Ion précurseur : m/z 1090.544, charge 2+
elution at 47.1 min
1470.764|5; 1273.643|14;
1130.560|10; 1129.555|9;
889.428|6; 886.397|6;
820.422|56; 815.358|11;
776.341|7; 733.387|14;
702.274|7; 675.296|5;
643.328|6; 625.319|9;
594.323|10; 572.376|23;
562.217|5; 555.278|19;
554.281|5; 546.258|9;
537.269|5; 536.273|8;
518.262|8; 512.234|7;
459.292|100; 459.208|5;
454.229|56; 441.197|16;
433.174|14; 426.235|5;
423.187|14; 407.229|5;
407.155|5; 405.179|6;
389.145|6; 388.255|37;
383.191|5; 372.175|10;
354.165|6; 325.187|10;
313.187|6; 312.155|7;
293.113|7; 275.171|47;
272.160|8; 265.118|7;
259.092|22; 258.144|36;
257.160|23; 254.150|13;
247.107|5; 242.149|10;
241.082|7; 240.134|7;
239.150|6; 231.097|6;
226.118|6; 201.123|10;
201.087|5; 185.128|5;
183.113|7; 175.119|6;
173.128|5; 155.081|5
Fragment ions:
155.081 internal PG
173.128 internal LS-CO
183.113 internal LS-H2O
185.128 internal LA
201.087 internal AE
201.123 internal LS
231.097 a2
241.082 b2-H2O
242.149 internal IQ
247.107 internal YT-H2O
254.150 internal PGV
257.160 y2-H2O
258.144 y2-NH3
259.092 b2
265.118 internal YT
272.160 internal SLA
275.171 y2
313.187 internal AIQ
325.187 internal PGVA
354.165 b3-H2O
372.175 b3
388.255 y3
433.174 internal PC[Trioxidation]LA
441.197 b4-H2O
454.229 internal PGVAE
459.208 b4
459.292 y4
546.258 internal PC[Trioxidation]LAI
554.281 b5-H2O
572.376 y5
625.319 b6-H2O
643.328 b6
820.422 y7
889.428 b8-H2O
1273.643 y12
Sequence: EELSLAYTPGVAEPC[Trioxidation]LAIQK
Probability: 90%
Formula: C95H154N22O34S
Calculated monoisotopic mass: 2179.0719 Da
Explained intensity: 73%
Bond coverage: 10 of 19
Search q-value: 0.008
Protein's organism: Acetivibrio thermocellus
Observed mass: 2179.073 Da
Stretches of unproven order: L5-A6, Y7-T8, P9-E13, P14-C15, Q19-K20

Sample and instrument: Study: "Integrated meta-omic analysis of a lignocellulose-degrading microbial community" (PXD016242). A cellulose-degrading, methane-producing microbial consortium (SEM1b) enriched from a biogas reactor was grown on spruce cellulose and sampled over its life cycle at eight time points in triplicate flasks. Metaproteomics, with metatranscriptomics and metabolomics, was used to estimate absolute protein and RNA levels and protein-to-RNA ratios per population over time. Cells separated from substrate by centrifugation, bead-beating lysis, SDS-PAGE with each lane cut into 16 slices, in-gel trypsin digestion, C18 desalting; nanoLC-MS/MS on Q Exactive, 90 min gradient, data-dependent top-10, label-free quantification. Sample conditions: organism: SEM1b microbial consortium (Ruminiclostridium thermocellum, Coprothermobacter proteolyticus, Methanothermobacter thermautotrophicus and others); material: cells from culture; medium: spruce cellulose medium; time: 13 h. Protease for the digest: trypsin. Instrument = Q Exactive; fragmentation = HCD.